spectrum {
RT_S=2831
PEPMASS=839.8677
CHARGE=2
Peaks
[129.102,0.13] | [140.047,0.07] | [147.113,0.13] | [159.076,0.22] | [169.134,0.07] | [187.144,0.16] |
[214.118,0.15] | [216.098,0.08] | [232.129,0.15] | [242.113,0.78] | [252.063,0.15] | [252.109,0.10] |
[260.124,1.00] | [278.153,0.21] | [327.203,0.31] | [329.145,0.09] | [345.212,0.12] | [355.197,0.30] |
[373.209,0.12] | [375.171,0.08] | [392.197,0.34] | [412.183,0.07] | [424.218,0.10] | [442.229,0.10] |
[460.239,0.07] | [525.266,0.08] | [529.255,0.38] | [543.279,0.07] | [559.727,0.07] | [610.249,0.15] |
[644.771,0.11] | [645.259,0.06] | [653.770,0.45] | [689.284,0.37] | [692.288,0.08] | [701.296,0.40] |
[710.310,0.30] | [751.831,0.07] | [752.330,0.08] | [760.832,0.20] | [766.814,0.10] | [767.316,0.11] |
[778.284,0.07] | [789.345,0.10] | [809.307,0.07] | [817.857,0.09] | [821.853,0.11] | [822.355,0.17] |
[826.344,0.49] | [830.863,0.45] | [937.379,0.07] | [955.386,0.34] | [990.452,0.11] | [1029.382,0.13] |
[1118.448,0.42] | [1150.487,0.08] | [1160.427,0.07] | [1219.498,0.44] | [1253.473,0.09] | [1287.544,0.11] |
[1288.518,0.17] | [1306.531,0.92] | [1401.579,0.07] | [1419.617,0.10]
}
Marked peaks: y1-H2O (129.102), y1 (147.113), b2 (159.076), a3 (232.129), b3-H2O (242.113), int(HN) (252.109), b3 (260.124), y2 (278.153), a4 (345.212), b4-H2O (355.197), b4 (373.209), y3-NH3 (375.171), y3 (392.197), b5-H2O (442.229), b5 (460.239), y4 (529.255), b6-H2O (543.279), y8++ (559.727), y9++ (610.249), y10-NH3++ (645.259), y10++ (653.770), y5 (689.284), b12-H2O++ (692.288), b12++ (701.296), y11++ (710.310), y12-H2O++ (751.831), y12-H2O++ isotope (752.330), y12++ (760.832), b13++ (766.814), b13++ isotope (767.316), y13++ (789.345), y6 (826.344), parent-H2O++ (830.863), y7-H2O (937.379), y7 (955.386), b9 (990.452), y8 (1118.448), b10 (1150.487), y9 (1219.498), b11 (1287.544), y10-H2O (1288.518), y10 (1306.531), b12 (1401.579), y11 (1419.617)
Assignment: TGTISTYEHC(+57.02)HNMK
Probability correct: 99%
Could also be: -
Modifications: carbamidomethylation on C10; Matched intensity: 83%; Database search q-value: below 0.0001; Protein match: Tr-type G domain-containing protein (NEMVEDRAFT_v1g162182, A7RSB9); Protein positions: 454-467; Organism: Nematostella vectensis; Precursor neutral mass: 1677.721 Da; Order taken from the database: none

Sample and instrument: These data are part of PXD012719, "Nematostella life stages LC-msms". The sample originates from Nematostella vectensis. Digestion of the proteins employed trypsin. The spectra come from Q Exactive, and fragmentation was by HCD.